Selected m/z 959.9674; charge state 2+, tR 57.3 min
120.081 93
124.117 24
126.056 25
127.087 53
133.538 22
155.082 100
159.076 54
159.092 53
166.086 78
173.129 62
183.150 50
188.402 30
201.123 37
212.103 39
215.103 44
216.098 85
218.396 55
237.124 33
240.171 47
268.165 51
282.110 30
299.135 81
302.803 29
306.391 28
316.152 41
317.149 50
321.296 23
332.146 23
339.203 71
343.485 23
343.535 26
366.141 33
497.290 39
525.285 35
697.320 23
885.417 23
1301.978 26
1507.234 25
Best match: GPIAWQQGNTVSQTVDAF
Assignment confidence: high
PTMs: none
Chemical formula: C85H127N23O28
Monoisotopic mass: 1917.9221 Da
Bonds covered: 6 of 17
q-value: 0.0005
Cleavage: one end was not made by the enzyme
Residues whose order the peaks leave open: G1-P2, Q6-D16
Annotation:
120.081 93 imm. F
124.117 24 ?
126.056 25 ?
127.087 53 a2
133.538 22 ?
155.082 100 b2
159.076 54 ?
159.092 53 imm. W
166.086 78 y1
173.129 62 ?
183.150 50 ?
188.402 30 ?
201.123 37 ?
212.103 39 ?
215.103 44 ?
216.098 85 ?
218.396 55 ?
237.124 33 y2
240.171 47 a3
268.165 51 b3
282.110 30 ?
299.135 81 ?
302.803 29 ?
306.391 28 ?
316.152 41 TVD internal
317.149 50 ?
321.296 23 ?
332.146 23 ?
339.203 71 b4
343.485 23 ?
343.535 26 ?
366.141 33 ?
497.290 39 a5
525.285 35 b5
697.320 23 ?
885.417 23 ?
1301.978 26 ?
1507.234 25 ?

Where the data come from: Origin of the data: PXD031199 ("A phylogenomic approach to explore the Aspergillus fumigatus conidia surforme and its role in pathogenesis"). The sample: material: conidial surface peptides (trypsin shaving); medium: potato dextrose agar. Enzyme: trypsin. Data were collected on Q Exactive HF.